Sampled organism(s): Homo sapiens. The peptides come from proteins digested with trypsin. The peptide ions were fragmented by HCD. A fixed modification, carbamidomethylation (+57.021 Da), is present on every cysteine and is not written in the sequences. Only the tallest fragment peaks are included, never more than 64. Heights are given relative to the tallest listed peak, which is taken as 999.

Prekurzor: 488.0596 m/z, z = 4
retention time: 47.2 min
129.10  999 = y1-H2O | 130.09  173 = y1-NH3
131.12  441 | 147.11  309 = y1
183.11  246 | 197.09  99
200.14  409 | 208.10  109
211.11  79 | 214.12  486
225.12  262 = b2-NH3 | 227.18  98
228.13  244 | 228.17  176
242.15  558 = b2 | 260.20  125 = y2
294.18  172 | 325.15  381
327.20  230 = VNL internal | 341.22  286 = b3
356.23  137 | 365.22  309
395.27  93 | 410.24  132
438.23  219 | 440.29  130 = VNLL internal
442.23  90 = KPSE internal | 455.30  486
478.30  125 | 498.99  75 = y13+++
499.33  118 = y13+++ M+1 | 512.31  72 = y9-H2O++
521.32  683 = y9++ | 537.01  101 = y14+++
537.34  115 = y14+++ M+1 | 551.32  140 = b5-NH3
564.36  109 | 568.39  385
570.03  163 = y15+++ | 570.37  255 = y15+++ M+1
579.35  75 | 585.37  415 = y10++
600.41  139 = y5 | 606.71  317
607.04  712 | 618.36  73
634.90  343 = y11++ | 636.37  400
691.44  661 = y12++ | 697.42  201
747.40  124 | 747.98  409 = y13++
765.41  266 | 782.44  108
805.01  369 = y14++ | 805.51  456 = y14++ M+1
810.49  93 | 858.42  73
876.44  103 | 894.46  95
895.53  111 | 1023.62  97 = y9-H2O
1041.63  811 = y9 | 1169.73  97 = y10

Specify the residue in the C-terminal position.
It is lysine (K).

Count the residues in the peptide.
It contains 17 residues.

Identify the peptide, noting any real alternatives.
LQVNLLVKPSEKIQVLK
Reliability: firm, 99%
Probable second peptide in the scan: KQVVLEEGTIAFK, charge 3, m/z 487.95; its peaks: y2 294.18, b3 356.23, y3 365.22, b4 455.30, y4 478.30, b5 568.39, y5 579.35, y6 636.37, b6 697.42, y7 765.41, y8 894.46